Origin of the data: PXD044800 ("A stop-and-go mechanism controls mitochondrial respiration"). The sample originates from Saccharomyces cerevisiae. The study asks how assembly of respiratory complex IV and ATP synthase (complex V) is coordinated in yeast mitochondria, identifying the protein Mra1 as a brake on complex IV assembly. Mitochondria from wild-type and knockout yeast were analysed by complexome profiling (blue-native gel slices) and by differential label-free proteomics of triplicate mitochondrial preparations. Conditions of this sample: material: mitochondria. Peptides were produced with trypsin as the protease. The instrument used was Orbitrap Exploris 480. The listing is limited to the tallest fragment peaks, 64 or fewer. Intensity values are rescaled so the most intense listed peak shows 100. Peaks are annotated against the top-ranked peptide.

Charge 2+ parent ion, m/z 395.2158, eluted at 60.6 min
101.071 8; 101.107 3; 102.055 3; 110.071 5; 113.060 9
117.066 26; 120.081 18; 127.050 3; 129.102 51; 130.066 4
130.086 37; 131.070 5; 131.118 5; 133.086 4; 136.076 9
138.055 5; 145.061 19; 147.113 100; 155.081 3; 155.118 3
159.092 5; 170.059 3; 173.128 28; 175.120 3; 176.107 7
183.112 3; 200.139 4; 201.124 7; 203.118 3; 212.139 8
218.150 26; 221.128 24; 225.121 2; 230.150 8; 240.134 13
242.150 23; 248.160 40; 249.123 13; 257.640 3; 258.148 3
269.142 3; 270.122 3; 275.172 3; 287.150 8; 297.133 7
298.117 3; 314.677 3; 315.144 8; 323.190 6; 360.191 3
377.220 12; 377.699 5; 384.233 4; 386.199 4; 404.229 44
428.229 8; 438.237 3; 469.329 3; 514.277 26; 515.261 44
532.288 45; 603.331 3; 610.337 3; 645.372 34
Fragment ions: 101.071 (imm. Q); 101.107 (imm. K); 117.066 (a2); 127.050 (b2-H2O); 129.102 (y1-H2O); 130.086 (y1-NH3); 145.061 (b2); 147.113 (y1); 159.092 (imm. W); 200.139 (y2-H2O); 201.124 (y2-NH3); 218.150 (y2); 230.150 (a3); 240.134 (b3-H2O); 242.150 (int. LQ); 258.148 (b3); 287.150 (int. QW-CO); 314.677 (y5-NH3^2); 315.144 (int. QW); 323.190 (y5^2); 404.229 (y3); 428.229 (int. LQW); 514.277 (y4-H2O); 515.261 (y4-NH3); 532.288 (y4); 645.372 (y5)
Proposed sequence: GSLQWAK
How sure: very high, 99%
Elemental formula: C36H56N10O10
Theoretical neutral mass: 788.4181 Da
Precursor error: -1.3 ppm
Cleavages seen: 5 of 6
Taxon: Saccharomyces cerevisiae
Precursor neutral mass: 788.417 Da
Order not shown by the fragments: G1-S2